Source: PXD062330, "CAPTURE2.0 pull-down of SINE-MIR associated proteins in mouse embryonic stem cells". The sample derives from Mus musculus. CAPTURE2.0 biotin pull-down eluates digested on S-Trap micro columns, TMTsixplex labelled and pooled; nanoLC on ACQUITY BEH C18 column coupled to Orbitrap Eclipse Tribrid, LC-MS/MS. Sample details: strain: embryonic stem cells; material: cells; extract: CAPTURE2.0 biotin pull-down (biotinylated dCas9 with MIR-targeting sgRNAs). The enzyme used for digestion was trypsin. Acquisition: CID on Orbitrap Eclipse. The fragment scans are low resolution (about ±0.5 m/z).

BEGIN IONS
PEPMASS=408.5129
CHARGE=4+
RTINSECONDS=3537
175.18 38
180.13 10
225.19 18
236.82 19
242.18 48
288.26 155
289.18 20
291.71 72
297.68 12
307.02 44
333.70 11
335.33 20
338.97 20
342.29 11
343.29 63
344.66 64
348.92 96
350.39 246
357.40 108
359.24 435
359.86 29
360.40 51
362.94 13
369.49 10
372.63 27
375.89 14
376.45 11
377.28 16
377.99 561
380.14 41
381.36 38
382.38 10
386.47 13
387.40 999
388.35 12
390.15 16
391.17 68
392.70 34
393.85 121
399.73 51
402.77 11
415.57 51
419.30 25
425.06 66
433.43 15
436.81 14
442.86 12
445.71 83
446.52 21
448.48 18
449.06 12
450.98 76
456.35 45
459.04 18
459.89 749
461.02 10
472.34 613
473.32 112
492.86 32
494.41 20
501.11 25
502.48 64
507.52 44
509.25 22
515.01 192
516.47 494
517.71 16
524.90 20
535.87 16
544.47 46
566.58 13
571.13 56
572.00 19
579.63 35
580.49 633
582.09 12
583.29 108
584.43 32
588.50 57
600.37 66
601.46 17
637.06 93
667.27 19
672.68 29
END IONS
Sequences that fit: {"[+229.1629]-ELSELK[+229.1629]PK[+229.1629]": 0.80}
Marked peaks:
387.40 y6+++
580.49 y6++
472.34 b2 or y4++
359.24 b1
637.06 y7++